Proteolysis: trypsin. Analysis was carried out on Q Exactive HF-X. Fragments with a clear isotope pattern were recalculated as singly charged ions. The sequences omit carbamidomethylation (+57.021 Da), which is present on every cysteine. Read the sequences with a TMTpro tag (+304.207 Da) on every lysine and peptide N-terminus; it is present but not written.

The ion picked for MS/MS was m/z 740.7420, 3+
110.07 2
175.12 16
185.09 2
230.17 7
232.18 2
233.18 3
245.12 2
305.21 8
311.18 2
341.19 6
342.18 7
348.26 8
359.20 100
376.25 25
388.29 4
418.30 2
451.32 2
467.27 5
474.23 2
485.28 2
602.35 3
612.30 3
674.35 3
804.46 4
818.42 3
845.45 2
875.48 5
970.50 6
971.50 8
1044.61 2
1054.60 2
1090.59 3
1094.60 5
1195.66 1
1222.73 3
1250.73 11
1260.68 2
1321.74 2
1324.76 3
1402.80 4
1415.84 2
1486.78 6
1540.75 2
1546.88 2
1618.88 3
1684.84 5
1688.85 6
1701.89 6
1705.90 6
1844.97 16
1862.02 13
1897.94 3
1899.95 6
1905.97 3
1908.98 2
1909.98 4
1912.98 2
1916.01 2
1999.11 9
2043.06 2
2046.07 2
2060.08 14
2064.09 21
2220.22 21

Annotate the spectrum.
175.12: y1 +R; 359.20: y3 +PS; 474.23: y4 +D; 674.35: y6 +SL; 970.50: y9 +PAQ; 1402.80: y10 +K; 1618.88: y12 +SE; 1844.97: y14 +PE; 376.25: b1 +A; 602.35: b3 +PE; 818.42: b5 +SE; 1250.73: b6 +K; 1546.88: b9 +PAQ; 1862.02: b12 +SLD; 245.12: y2-NH3; 341.19: y3-H2O; 342.18: y3-NH3; 348.26: a1; 1222.73: a6; 2220.22: precursor; 185.09: internal-PS; 612.30: internal-PAQSLD; 875.48: internal-PESEK; 305.21: cleaved tag

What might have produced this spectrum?
1. APESEKPAQSLDPSR - 99%

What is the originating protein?
Protein phosphatase 1 regulatory subunit 12C (PPP1R12C, Q9BZL4), residues 578 to 592.

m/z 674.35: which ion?
That's y6 at m/z 674.35, in other words the last 6 residues (SLDPSR), charge 1+.

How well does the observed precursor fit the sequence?
The calculated value is m/z 740.7420, and the resulting error is -0.1 ppm.